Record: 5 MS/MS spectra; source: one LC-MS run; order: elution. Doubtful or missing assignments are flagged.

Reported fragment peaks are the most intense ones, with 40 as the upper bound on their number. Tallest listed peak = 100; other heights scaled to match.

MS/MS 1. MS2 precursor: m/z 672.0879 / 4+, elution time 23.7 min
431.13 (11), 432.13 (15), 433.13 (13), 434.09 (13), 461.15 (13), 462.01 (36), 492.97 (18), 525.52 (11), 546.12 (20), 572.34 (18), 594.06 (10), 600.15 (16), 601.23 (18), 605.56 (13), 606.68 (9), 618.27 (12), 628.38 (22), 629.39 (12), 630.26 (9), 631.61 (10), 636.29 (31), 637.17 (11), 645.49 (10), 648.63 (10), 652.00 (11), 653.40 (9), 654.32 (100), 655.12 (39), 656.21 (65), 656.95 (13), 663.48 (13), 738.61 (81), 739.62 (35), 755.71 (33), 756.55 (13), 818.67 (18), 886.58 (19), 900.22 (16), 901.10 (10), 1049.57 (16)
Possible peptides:
- AVLHPTGPLYC[Carbamidomethyl]PEEKEM[Oxidation]KPAC[Carbamidomethyl]IK via the M+1 peak, 0.85
- anything else, 0.15
Calculated monoisotopic mass: 2683.3172 Da; Explained intensity: 38%
Fragment annotation: [(525.52, "b10^2+"), (546.12, "y13^3+"), (605.56, "b11^2+"), (654.32, "b12^2+"), (738.61, "y12^2+"), (755.71, "y19^3+ or b20^3+"), (818.67, "y13^2+"), (886.58, "b9"), (900.22, "y14^2+"), (1049.57, "b10")]

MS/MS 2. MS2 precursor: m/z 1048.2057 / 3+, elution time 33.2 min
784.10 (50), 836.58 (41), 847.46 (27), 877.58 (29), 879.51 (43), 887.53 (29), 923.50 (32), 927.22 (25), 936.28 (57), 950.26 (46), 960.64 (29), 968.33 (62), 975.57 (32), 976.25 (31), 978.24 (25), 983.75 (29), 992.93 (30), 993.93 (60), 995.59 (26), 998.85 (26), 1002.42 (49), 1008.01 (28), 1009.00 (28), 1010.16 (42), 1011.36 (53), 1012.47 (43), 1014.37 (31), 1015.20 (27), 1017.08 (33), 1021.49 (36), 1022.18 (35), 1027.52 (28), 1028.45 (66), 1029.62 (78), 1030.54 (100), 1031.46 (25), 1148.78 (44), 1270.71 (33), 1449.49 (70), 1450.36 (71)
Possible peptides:
- ASVENQPHSKPLPSDIAVIM[Oxidation]YTSGSTGLPK via the M+2 peak, 0.85
- anything else, 0.15
Calculated monoisotopic mass: 3139.5860 Da; Explained intensity: 21%
Fragment annotation: [(847.46, "y9"), (927.22, "y18^2+ or b18-H2O^2+"), (936.28, "b18^2+"), (950.26, "b9"), (983.75, "y19^2+ or b19-H2O^2+"), (992.93, "b19^2+ or b29-H2O^3+"), (998.85, "b29^3+"), (1010.16, "y10"), (1449.49, "b28^2+")]

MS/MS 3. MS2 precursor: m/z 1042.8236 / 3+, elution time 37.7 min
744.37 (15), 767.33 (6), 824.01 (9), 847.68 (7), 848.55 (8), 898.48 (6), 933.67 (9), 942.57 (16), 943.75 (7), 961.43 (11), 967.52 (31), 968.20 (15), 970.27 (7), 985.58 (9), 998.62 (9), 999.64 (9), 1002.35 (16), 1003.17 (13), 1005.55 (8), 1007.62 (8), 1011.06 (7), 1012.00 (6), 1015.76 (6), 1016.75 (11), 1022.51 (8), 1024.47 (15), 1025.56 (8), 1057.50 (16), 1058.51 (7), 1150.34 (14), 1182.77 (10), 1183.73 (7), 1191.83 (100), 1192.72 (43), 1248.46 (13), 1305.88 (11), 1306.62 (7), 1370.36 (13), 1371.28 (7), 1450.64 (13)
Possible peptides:
- LLC[Carbamidomethyl]EDLPGTEDFVGHQGTVPSDNIDSPGR via the M+1 peak, 0.70
- LLC[Carbamidomethyl]EDLPGTEDFVGHQGTVPSDN[Deamidated]IDSPGR, 0.15
- anything else, 0.15
A deamidated peptide is hard to tell from a heavier isotope of the unmodified one.
Fragment annotation under the best match: [(744.37, "b6"), (898.48, "b8"), (967.52, "y27^3+"), (985.58, "b18^2+"), (1057.50, "y10"), (1058.51, "y10 iso1"), (1182.77, "y23-H2O^2+"), (1191.83, "y23^2+"), (1248.46, "y24^2+"), (1305.88, "y25^2+"), (1370.36, "y26^2+")]

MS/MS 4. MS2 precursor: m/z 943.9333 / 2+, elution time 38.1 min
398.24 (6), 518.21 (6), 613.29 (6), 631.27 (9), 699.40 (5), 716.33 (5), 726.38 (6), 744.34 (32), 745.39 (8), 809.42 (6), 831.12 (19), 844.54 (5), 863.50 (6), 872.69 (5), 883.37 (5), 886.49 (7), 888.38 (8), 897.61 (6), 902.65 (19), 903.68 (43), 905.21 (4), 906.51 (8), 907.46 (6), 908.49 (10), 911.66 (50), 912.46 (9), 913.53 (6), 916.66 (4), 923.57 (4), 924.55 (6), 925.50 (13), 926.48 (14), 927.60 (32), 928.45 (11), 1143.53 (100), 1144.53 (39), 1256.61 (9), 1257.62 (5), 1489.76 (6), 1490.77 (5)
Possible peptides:
- LLC[Carbamidomethyl]EDLPGTEDFVGHQG, 0.90
Calculated monoisotopic mass: 1885.8516 Da; Explained intensity: 49%
Fragment annotation: [(398.24, "y4"), (613.29, "b5-H2O"), (631.27, "b5"), (716.33, "a6"), (726.38, "b6-H2O"), (744.34, "b6"), (745.39, "b6 iso1"), (831.12, "y15^2+"), (888.38, "y8"), (906.51, "b16^2+"), (1143.53, "y11"), (1144.53, "y11 iso1"), (1256.61, "y12"), (1257.62, "y12 iso1"), (1489.76, "b13"), (1490.77, "b13 iso1")]

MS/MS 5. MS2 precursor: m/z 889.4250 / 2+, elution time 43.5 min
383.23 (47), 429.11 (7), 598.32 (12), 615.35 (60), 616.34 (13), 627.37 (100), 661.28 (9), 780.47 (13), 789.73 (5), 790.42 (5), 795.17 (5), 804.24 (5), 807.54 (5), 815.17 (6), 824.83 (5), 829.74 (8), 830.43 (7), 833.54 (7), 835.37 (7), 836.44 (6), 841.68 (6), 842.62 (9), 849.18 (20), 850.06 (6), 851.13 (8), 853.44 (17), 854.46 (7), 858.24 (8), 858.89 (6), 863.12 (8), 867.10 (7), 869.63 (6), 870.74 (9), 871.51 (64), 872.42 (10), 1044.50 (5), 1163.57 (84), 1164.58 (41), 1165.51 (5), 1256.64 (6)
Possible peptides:
- NLC[Carbamidomethyl]NIPC[Carbamidomethyl]SALLSSDIT, 0.40
- anything else, 0.60
Fragment annotation: [(598.32, "b5-NH3"), (615.35, "b5"), (616.34, "b5 iso1"), (1163.57, "y11"), (1164.58, "y11 iso1"), (1256.64, "b11")]

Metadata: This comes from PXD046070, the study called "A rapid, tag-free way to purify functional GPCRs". Organism of origin: Chlorocebus aethiops. Recorded for this sample: material: affinity-purified beta2 adrenergic receptor fractions, gel band; treatment: Galpha C-terminal peptide affinity purification; fraction: upper gel band (75 kDa, fractions 6-8). Protein cleavage by trypsin. How were the spectra acquired? On Orbitrap Fusion, using CID. Expect fragment mass errors of up to 0.5 m/z.